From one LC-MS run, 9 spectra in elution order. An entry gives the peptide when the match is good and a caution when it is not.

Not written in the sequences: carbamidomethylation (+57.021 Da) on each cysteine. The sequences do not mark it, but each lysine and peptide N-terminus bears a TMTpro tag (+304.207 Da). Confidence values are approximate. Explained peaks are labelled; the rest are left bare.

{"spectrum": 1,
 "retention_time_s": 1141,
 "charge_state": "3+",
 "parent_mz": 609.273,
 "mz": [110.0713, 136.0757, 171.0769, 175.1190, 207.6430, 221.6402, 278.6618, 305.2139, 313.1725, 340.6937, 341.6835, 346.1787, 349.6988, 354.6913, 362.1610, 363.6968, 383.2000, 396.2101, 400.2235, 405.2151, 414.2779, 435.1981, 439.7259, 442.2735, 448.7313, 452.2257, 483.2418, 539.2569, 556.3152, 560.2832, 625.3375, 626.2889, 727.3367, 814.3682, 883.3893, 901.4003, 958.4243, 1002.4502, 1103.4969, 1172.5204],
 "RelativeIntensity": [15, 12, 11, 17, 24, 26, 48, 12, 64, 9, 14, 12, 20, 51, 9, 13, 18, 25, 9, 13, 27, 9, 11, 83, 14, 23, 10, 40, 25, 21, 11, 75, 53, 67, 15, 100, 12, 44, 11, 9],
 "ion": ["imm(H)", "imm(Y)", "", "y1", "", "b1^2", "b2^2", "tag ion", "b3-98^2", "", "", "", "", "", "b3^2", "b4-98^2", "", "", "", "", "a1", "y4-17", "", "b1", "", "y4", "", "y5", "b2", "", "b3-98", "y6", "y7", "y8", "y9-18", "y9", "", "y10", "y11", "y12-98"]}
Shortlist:
  HNS(+79.97)TTSSTSSGGYR (0.99)
Matched intensity: 75% | Neutral mass: 1824.797 Da | Stretches of unproven order: G11-Y13

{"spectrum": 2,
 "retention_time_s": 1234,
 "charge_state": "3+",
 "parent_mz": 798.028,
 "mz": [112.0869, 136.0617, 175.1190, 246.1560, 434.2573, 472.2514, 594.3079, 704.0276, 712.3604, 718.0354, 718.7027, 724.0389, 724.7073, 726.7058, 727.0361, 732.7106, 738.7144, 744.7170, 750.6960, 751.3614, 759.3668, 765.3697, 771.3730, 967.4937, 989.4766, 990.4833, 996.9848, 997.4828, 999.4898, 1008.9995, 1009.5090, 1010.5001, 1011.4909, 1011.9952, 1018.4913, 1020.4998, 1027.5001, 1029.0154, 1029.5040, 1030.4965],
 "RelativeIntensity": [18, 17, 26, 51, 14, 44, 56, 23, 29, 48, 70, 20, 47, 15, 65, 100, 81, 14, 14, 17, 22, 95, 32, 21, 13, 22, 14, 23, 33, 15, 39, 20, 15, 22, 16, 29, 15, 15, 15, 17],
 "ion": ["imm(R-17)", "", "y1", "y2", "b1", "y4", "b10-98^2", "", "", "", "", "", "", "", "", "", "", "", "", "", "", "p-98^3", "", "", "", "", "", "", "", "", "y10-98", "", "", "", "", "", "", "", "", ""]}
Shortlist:
  EGQGGAGRTS(+79.97)PGGRTS(+79.97)PEAR (0.80)
  EGQGGAGRTS(+79.97)PGGRT(+79.97)SPEAR (0.05)
Localization is not certain.
Neutral mass: 2391.062 Da

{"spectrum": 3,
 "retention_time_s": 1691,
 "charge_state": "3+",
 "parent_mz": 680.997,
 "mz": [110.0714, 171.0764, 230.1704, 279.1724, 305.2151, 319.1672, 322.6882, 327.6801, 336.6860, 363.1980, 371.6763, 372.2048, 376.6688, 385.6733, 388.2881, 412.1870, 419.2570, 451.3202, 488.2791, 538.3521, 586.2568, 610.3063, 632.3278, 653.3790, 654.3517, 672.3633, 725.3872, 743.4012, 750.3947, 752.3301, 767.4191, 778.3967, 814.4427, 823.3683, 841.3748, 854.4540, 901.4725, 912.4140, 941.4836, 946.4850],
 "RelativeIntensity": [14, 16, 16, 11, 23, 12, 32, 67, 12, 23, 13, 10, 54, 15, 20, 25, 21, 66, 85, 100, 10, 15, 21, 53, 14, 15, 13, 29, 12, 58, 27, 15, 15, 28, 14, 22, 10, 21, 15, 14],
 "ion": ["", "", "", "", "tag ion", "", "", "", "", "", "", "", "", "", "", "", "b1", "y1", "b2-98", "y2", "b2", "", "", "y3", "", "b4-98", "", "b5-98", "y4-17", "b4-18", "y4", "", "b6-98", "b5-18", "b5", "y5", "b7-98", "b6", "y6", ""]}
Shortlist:
  NS(+79.97)PSAASTSSNDSK (0.99)
Matched intensity: 59% | Neutral mass: 2039.969 Da | Stretches of unproven order: P3-A5, S7-T8

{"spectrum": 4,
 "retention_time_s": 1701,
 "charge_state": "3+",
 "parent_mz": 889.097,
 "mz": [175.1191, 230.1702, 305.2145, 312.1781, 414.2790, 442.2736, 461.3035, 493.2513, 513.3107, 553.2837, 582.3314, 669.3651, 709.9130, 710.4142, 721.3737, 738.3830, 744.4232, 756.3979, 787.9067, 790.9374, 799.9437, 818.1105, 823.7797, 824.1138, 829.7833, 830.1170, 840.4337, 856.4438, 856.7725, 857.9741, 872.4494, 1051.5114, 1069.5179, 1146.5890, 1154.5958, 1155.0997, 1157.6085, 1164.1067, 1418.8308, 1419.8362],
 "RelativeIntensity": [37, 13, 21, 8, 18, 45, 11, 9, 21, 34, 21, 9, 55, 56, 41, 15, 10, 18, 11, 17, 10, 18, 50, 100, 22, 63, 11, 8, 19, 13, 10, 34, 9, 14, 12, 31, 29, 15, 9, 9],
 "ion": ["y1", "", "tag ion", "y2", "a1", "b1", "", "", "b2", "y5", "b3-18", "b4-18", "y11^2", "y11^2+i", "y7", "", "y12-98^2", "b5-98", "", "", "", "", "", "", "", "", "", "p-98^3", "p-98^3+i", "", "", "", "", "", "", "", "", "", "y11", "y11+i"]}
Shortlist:
  HASSS(+79.97)PES(+79.97)PKPAPAPGSHR (0.60)
  HASS(+79.97)SPES(+79.97)PKPAPAPGSHR (0.20)
  HAS(+79.97)SSPES(+79.97)PKPAPAPGSHR (0.20)
Localization is not certain.
Neutral mass: 2664.269 Da

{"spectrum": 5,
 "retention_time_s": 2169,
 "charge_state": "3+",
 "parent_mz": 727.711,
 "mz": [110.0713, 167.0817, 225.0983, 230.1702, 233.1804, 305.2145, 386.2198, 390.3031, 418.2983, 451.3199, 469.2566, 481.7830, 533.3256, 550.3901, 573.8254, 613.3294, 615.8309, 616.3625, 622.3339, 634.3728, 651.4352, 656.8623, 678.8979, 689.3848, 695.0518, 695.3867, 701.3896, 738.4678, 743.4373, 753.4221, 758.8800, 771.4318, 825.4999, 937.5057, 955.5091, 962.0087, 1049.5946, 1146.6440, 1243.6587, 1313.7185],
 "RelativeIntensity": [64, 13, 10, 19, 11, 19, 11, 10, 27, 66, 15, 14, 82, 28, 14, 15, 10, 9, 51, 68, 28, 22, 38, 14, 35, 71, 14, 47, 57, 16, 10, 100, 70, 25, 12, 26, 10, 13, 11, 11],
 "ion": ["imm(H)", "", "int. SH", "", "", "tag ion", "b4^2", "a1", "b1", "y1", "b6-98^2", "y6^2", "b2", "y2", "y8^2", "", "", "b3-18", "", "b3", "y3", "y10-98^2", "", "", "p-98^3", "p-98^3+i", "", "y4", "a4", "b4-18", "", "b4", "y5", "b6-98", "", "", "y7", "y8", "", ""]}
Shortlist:
  IDTHPS(+79.97)PSHSSTVK (0.99)
Matched intensity: 79% | Neutral mass: 2180.111 Da | Stretches of unproven order: P5-S6

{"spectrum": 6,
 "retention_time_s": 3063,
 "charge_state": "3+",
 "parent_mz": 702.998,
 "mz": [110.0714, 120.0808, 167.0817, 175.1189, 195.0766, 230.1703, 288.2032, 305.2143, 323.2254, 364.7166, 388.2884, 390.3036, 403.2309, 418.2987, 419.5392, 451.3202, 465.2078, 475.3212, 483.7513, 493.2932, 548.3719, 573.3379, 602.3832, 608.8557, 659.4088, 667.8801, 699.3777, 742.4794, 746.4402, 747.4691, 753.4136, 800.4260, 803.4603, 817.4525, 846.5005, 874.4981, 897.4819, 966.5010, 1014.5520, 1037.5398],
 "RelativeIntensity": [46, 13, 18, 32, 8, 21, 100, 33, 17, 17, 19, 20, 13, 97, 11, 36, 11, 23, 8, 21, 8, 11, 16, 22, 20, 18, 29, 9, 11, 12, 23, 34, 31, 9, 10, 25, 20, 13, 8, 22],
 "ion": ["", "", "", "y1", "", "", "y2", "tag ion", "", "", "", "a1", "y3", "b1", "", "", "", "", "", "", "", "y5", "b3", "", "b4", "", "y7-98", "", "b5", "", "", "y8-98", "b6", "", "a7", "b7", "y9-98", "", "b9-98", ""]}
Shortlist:
  LPSGSGAAS(+79.97)PTGS(+79.97)AVDIR (0.95)
Matched intensity: 56% | Neutral mass: 2105.972 Da | Stretches of unproven order: P2-S3, A8-S13, A14-V15

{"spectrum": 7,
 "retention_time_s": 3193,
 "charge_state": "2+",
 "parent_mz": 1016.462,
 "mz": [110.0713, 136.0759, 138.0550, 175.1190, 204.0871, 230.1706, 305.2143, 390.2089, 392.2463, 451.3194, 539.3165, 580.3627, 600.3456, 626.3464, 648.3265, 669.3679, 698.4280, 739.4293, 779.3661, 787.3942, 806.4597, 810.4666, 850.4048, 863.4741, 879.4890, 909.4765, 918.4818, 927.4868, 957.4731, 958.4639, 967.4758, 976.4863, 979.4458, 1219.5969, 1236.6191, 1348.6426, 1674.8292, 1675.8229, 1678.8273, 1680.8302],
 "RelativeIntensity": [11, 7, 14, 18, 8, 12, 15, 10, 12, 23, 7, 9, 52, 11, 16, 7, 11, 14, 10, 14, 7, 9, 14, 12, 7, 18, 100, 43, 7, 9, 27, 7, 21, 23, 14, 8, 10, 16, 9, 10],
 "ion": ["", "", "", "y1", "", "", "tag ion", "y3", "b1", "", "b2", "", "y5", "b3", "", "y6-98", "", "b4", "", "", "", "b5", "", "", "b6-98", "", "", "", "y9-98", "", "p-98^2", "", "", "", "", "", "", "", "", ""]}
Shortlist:
  SFSLAS(+79.97)SSNS(+79.97)PISQR (0.95)
Matched intensity: 30% | Neutral mass: 2030.909 Da | Stretches of unproven order: S6-S10, P11-I12, S13-Q14

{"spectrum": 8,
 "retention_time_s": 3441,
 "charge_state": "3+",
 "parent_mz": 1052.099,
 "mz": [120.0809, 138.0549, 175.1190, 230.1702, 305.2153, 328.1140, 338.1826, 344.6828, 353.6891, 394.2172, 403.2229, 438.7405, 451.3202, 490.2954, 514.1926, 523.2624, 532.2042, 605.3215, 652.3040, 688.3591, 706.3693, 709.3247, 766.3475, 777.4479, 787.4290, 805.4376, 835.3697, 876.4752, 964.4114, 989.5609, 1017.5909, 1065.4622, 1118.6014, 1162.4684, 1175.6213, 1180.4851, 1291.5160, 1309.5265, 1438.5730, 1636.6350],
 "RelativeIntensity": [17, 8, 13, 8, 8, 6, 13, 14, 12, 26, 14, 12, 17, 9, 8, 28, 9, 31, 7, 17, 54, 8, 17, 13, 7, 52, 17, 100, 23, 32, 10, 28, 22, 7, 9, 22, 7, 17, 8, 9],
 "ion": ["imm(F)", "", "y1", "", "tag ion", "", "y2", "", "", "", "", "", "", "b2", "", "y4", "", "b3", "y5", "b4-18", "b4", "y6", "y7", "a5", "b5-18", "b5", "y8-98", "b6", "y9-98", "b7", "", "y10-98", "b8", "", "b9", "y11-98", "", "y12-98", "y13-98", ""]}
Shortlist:
  GQDTVAIEGFT(+79.97)DEEDTES(+79.97)GGEGQYR (0.98)
Matched intensity: 77% | Neutral mass: 3153.275 Da | Stretches of unproven order: G1-Q2, F10-S18, G22-Q23

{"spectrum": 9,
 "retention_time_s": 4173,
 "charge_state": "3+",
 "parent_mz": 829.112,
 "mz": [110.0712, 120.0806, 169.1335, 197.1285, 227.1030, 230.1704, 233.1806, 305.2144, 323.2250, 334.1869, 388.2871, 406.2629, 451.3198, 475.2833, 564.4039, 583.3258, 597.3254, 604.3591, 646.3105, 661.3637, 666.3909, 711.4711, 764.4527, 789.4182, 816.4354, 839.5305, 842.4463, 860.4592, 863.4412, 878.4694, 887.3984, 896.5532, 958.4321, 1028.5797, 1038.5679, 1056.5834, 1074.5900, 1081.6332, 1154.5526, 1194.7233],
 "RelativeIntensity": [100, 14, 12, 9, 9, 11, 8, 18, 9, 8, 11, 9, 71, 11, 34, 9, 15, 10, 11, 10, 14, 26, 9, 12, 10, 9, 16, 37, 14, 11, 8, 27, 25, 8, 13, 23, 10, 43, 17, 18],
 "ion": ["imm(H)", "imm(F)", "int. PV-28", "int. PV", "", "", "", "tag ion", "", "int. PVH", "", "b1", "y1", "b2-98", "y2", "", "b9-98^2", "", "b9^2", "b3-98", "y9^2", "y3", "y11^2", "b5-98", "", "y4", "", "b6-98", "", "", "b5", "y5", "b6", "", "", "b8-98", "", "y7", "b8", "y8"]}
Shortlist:
  TS(+79.97)WAGAPVHLGQGQFLK (0.95)
Matched intensity: 80% | Neutral mass: 2484.314 Da | Stretches of unproven order: S2-G5, P7-V8, G11-Q12

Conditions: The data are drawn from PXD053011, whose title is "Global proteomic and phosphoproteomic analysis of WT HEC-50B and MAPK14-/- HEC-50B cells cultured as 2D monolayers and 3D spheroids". The sample derives from Homo sapiens. Sample details: strain: HEC-50B; material: cells; time: 12 days culture; extract: phosphopeptides (Fe-NTA enrichment); mixed conditions: wild type and MAPK14 knockout, 2D monolayer and 3D spheroid; fraction: 2. enzyme=trypsin. Run on Orbitrap Exploris 480, fragmented with HCD.